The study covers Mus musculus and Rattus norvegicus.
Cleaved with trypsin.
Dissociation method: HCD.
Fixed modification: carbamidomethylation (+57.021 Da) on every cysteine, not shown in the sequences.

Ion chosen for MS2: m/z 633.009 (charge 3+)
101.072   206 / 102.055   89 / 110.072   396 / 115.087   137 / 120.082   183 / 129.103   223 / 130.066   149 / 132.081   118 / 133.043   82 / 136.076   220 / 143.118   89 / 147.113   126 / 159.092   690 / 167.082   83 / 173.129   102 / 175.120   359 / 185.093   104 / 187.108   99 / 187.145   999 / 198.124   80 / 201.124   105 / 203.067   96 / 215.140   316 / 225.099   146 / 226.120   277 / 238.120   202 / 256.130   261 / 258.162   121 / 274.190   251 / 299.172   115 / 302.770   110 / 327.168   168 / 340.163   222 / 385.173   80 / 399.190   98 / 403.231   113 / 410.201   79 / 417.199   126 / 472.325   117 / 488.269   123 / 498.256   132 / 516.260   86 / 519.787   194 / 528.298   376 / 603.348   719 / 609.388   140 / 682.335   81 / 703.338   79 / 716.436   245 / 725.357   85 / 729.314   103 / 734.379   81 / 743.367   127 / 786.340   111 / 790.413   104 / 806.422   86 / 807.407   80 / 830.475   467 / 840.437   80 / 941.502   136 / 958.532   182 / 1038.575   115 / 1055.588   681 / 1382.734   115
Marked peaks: 101.072: imm(Q) | 102.055: imm(E) | 167.082: int. PS-H2O | 173.129: int. LS-CO | 175.120: y1 | 185.093: int. PS | 187.145: a2 | 198.124: int. PQ-CO | 201.124: int. LS | 203.067: int. SD | 215.140: b2 | 226.120: int. PQ | 238.120: int. PSA-H2O | 256.130: int. PSA | 274.190: y2 | 327.168: int. PSAA | 340.163: int. PQN | 399.190: b4-H2O | 403.231: y3 | 417.199: b4 | 498.256: b5-H2O | 519.787: y9-NH3(2+) | 528.298: y9(2+) | 603.348: y5 | 682.335: b7-H2O | 716.436: y6 | 830.475: y7 | 941.502: y8-NH3 | 958.532: y8 | 1055.588: y9
Peptide: TLSDVPSAAPQNLSLEVR - confident
Modifications: none
Molecular formula: C81H137N23O29
Neutral mass: 1896.005 Da
Stretches of unproven order: T1-L2, S3-D4, V5-A9, S14-L15